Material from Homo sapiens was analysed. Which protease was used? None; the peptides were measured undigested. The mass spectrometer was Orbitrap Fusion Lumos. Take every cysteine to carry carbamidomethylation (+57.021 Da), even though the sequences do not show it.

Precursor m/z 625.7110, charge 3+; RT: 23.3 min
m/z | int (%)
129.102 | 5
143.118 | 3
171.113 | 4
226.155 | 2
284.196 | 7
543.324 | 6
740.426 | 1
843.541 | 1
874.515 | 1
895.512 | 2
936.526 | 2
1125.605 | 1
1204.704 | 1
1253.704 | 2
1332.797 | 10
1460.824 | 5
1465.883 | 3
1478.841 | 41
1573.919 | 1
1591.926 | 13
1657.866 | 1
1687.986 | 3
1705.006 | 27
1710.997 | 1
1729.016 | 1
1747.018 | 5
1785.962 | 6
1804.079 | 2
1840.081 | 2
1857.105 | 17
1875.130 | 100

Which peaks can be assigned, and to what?
543.324 y5, 895.512 y8, 1125.605 y10, 1253.704 y11, 1478.841 y13, 1591.926 y14, 1705.006 y15, 1804.079 y16, 171.113 b2, 284.196 b3, 1204.704 b11, 1332.797 b12, 1729.016 b16, 129.102 y1-H2O, 1460.824 y13-H2O, 1573.919 y14-H2O, 1687.986 y15-NH3, 1710.997 b16-H2O, 143.118 a2, 226.155 PK internal

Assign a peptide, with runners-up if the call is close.
AVLLPKKTESHKPGKNK
ID confidence: near certain

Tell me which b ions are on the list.
b2, b3, b11, b12 and b16.

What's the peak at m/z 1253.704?
That's y11 at m/z 1253.704, in other words the last 11 residues (KTESHKPGKNK), charge 1+.

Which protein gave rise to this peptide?
Histone H2A type 2-B (H2AC21, Q8IUE6), residues 114 to 130.

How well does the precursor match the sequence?
The m/z should be 625.7107 in theory, so the error is +0.5 ppm.